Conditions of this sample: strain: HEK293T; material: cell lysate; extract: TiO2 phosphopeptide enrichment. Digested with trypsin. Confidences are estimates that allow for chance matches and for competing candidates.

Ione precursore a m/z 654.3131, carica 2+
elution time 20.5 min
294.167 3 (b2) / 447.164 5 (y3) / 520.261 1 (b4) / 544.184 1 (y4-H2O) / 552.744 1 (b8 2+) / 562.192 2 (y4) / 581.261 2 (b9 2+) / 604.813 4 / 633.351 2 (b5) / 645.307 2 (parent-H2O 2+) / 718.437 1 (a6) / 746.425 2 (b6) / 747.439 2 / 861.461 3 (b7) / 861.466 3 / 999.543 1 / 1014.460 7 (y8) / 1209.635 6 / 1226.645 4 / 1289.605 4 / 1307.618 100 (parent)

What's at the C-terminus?
K (lysine).

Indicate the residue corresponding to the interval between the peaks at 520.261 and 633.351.
The interval measures 113.090 and matches leucine or isoleucine (L/I), residue mass 113.084.

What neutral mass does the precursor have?
Result 1306.612 Da; calc: (m/z − 1.00728) × 2.

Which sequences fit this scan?
HRPELIDY[Phospho]GK (confidence 99%)

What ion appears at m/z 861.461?
The peak at m/z 861.461 is the ion b7, which here means the first 7 residues (HRPELID), charge 1+.

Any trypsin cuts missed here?
The peptide contains none.

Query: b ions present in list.
b2, b4, b5, b6, b7, b8 and b9.

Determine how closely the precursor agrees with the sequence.
Computed m/z 654.3108, giving +3.5 ppm error.